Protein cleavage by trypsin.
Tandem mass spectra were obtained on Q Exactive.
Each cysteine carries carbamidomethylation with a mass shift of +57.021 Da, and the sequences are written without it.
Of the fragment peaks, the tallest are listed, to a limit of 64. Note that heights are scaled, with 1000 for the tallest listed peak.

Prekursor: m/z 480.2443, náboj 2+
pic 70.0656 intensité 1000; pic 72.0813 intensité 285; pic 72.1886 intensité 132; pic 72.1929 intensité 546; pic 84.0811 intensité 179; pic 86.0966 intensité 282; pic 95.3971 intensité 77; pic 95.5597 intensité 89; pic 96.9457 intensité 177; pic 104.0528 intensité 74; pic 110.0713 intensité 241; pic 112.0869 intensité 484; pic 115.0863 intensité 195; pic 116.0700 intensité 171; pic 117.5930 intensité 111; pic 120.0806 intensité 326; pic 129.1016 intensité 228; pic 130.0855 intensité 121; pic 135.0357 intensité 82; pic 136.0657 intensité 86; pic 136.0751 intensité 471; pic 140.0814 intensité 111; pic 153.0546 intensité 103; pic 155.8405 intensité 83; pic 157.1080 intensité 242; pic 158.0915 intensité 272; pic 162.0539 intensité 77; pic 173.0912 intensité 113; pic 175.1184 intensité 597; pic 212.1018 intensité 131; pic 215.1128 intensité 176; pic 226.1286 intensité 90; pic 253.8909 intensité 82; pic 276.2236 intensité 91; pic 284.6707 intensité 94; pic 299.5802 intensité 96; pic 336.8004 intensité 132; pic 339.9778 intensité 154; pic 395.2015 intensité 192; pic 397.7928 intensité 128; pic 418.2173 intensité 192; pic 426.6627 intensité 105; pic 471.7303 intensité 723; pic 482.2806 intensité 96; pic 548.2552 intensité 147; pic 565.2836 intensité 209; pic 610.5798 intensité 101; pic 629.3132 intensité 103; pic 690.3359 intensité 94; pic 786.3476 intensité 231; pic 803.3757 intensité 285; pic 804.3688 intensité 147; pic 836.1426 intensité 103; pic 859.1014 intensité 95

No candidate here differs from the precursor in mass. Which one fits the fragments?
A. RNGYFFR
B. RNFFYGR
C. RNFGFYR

RNFFYGR, choice B.

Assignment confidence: near certain, 98%
Explained peaks: 112.09 = imm(R-NH3); 120.08 = imm(F); 136.08 = imm(Y); 157.11 = y1-H2O; 158.09 = y1-NH3; 175.12 = y1; 215.11 = y2-NH3; 395.20 = y3; 418.22 = b3; 471.73 = precursor-NH3^2; 548.26 = b4-NH3; 565.28 = b4; 786.35 = y6-NH3; 803.38 = y6